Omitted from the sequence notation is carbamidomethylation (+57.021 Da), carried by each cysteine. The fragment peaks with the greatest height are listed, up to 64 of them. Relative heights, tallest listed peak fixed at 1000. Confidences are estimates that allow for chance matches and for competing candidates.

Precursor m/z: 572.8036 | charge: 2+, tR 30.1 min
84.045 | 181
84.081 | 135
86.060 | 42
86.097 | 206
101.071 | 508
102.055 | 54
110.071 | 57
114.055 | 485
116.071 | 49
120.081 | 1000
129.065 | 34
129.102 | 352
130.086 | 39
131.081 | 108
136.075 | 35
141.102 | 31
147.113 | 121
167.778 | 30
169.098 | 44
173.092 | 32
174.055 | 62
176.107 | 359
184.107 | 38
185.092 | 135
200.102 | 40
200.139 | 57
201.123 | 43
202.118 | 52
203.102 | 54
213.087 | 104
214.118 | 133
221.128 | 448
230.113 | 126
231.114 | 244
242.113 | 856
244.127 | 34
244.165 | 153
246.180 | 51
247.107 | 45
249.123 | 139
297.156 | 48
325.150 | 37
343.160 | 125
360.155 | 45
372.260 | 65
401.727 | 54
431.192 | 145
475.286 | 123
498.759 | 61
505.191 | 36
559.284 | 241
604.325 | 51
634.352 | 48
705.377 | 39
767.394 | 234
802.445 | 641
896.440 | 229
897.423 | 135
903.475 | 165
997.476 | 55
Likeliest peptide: (+42.01)-AQTPAFDKPK (0.99)
Mods: acetylation on the N-terminus
Calculated mass: 1143.5924 Da
Intensity explained: 61%
Backbone bonds with an ion: 7 of 9
Protein: Adenosine deaminase (ADA, P00813)
Position in protein: 2-11
Residues the ladder does not order: P4-A5, F6-D7
Fragment ions: {"imm. F": 120.081, "b2": 242.113, "y7": 802.445, "imm. Q": 101.071, "b1": 114.055, "y1-H2O": 129.102, "PAFDK internal": 559.284, "imm. Q-NH3": 84.045, "y2": 244.165, "PAFD internal": 431.192, "imm. K-NH3": 84.081, "a2": 214.118, "QT internal": 230.113, "b3": 343.160, "y1": 147.113, "y3": 372.260, "y7^2": 401.727, "QT-CO internal": 202.118, "y5": 634.352, "PA internal": 169.098, "a1": 86.060, "y1-NH3": 130.086, "b3-H2O": 325.150, "DK internal": 244.127, "PA-CO internal": 141.102}

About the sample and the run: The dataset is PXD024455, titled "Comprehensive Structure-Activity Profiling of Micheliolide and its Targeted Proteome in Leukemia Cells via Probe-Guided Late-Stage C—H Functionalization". The origin of the sample is Homo sapiens. Experimental condition: strain: M9-ENL1; material: cell lysate; extract: neutravidin pull-down with biotinylated micheliolide probe. Digestion was done with trypsin. Instrument: Q Exactive Plus (fragmentation by HCD).